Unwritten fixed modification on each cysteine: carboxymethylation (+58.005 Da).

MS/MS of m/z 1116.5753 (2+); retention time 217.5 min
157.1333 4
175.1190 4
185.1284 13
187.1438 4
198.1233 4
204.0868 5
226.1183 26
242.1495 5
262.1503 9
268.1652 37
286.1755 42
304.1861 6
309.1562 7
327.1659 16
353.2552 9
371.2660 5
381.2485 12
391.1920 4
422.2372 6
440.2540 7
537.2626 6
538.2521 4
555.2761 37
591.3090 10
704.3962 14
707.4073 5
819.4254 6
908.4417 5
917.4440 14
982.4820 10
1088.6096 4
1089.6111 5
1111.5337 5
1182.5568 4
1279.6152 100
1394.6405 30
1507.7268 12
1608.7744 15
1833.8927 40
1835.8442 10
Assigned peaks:
157.1333	a2
175.1190	y1
185.1284	b2
198.1233	int(PQ-CO)
226.1183	int(PQ)
262.1503	y2
268.1652	b3-H2O
286.1755	b3
309.1562	int(PQT-H2O)
327.1659	int(PQT)
381.2485	b4-H2O
391.1920	y3
555.2761	int(PQTLD)
591.3090	y5
704.3962	y6
707.4073	b7-H2O
819.4254	y7
908.4417	y16-H2O++
917.4440	y16++
982.4820	y8
1111.5337	y9
1182.5568	y10
1279.6152	y11
1394.6405	y12
1507.7268	y13
1608.7744	y14
1833.8927	y16
Candidate: LATLPQTLDPAEYDISLESR, probability 99%
Formula: C98H158N24O35
Cleavages seen: 16 of 19
Source protein: NADH dehydrogenase [ubiquinone] 1 beta subcomplex subunit 4 (NDUFB4, A0A8I3W2K9)
Organism: Callithrix jacchus
Stretches of unproven order: L1-A2, P5-Q6, S16-L17

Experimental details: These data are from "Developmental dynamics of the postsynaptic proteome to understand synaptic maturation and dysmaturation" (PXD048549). The study's record names Callithrix jacchus and Mus musculus. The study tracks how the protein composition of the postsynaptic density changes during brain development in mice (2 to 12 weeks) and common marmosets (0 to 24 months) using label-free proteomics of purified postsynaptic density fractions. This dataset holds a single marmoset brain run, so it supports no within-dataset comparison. Proteins were subjected to digestion with trypsin. Precursors were fragmented using HCD; instrument: Q Exactive HF-X.